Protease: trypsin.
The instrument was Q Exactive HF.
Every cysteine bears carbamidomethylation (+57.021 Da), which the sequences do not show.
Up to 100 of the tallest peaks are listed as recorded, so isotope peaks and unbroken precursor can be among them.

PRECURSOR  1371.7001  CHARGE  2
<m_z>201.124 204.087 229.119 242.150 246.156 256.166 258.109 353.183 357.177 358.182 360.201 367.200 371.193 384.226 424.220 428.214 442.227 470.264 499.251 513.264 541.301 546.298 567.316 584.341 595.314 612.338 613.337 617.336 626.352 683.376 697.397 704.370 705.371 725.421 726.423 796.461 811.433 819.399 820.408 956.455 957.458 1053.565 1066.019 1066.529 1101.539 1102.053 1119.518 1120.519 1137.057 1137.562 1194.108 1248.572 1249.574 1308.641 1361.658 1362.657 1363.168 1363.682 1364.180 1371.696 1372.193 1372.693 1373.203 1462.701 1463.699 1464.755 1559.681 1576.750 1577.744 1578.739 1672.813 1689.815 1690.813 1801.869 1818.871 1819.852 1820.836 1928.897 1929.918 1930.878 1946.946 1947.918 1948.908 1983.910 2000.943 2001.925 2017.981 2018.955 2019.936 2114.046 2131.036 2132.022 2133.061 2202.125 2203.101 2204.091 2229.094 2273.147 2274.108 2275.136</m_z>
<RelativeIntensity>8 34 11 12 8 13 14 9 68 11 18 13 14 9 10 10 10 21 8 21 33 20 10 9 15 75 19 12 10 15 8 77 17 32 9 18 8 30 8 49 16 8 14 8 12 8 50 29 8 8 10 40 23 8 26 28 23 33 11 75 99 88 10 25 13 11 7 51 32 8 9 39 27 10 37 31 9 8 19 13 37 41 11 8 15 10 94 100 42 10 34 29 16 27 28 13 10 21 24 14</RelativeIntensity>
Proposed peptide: VEQIAAIAQELNTLEYHDSASVNAR
Match confidence: near certain, 99%
Other possibilities: nothing close
Chemical formula: C117H188N34O42
Monoisotopic mass: 2741.3620 Da
Error: +8.6 ppm
Matched intensity: 74%
Bonds covered: 21 of 24
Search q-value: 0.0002
Residues whose order the peaks leave open: V1-E2, S21-V22, A24-R25
Marked peaks:
- 201.124: a2
- 229.119: b2
- 242.150: int. QI
- 246.156: y2
- 256.166: int. IAA
- 258.109: int. EQ
- 353.183: int. EQI-H2O
- 357.177: b3
- 358.182: b3 iso1
- 360.201: y3
- 371.193: int. EQI
- 384.226: int. QIAA
- 470.264: b4
- 541.301: b5
- 546.298: y5
- 584.341: a6
- 595.314: b6-NH3
- 612.338: b6
- 613.337: b6 iso1
- 617.336: y6
- 704.370: y7
- 705.371: y7 iso1
- 725.421: b7
- 726.423: b7 iso1
- 796.461: b8
- 819.399: y8
- 820.408: y8 iso1
- 956.455: y9
- 957.458: y9 iso1
- 1053.565: b10
- 1066.019: y19++
- 1066.529: y19++ iso1
- 1101.539: y20++
- 1119.518: y10
- 1120.519: y10 iso1
- 1137.057: y21++
- 1137.562: y21++ iso1
- 1248.572: y11
- 1249.574: y11 iso1
- 1361.658: y12
- 1362.657: precursor-H2O++
- 1363.168: precursor-H2O++ iso1
- 1371.696: precursor++
- 1372.193: precursor++ iso1
- 1372.693: precursor++ iso2
- 1373.203: precursor++ iso3
- 1462.701: y13
- 1463.699: y13 iso1
- 1559.681: y14-NH3
- 1576.750: y14
- 1577.744: y14 iso1
- 1578.739: y14 iso2
- 1672.813: y15-NH3
- 1689.815: y15
- 1690.813: y15 iso1
- 1801.869: y16-NH3
- 1818.871: y16
- 1928.897: y17-H2O
- 1929.918: y17-NH3
- 1946.946: y17
- 2000.943: y18-NH3
- 2017.981: y18
- 2114.046: y19-NH3
- 2131.036: y19
- 2132.022: y19 iso1
- 2202.125: y20
- 2273.147: y21